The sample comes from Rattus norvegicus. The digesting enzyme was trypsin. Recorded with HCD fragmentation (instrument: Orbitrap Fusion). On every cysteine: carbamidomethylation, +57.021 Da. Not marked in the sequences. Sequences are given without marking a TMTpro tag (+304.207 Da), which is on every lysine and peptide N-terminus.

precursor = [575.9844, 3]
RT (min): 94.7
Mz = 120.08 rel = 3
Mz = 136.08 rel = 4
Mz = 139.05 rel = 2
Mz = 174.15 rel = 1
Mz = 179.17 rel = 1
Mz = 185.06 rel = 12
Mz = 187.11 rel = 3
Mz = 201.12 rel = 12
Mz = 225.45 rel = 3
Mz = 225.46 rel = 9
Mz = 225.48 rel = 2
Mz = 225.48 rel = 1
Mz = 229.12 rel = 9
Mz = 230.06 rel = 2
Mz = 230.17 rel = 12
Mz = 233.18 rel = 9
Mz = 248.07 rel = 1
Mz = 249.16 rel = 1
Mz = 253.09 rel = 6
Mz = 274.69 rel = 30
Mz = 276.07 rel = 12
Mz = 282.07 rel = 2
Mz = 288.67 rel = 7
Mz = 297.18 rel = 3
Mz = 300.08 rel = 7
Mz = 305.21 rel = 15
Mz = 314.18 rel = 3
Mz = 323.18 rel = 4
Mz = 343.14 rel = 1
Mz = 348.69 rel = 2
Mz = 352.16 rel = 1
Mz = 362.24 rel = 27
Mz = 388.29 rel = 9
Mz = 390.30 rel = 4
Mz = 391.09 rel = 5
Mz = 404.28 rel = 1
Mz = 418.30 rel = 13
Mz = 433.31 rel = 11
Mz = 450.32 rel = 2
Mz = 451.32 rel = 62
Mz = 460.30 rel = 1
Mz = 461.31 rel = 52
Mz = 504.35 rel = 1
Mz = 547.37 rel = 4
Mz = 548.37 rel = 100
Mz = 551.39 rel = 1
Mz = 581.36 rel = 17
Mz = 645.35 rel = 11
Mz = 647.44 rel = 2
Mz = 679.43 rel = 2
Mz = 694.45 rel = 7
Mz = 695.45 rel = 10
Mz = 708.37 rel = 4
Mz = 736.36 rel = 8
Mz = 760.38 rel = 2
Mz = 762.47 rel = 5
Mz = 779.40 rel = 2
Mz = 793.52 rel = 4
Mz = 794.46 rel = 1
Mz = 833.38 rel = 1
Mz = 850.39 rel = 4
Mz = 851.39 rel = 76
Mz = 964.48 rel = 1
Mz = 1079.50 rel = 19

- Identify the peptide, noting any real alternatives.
  #1 GVDCDIDVPK (0.99)

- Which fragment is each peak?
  {"y2": 548.37, "b5": 851.39, "y1": 451.32, "b2": 461.31, "y2^2": 274.69, "b1": 362.24, "b7": 1079.50, "cleaved tag": 305.21, "internal DC": 276.07, "internal DI-CO": 201.12, "a2": 433.31, "internal DI": 229.12, "b4": 736.36, "y4": 762.47, "internal DCD": 391.09, "a4": 708.37, "y3": 647.44, "b6": 964.48, "internal DC-CO": 248.07, "b5-H2O": 833.38}

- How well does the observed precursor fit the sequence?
  Computed m/z 575.9827, giving +2.9 ppm error.

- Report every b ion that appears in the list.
  b1, b2, b4, b5, b6 and b7.

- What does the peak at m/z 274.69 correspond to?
  You are looking at y2^2 at m/z 274.69, which corresponds to the last 2 residues (PK), charge 2+.

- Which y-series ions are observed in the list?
  y1, y2, y3 and y4.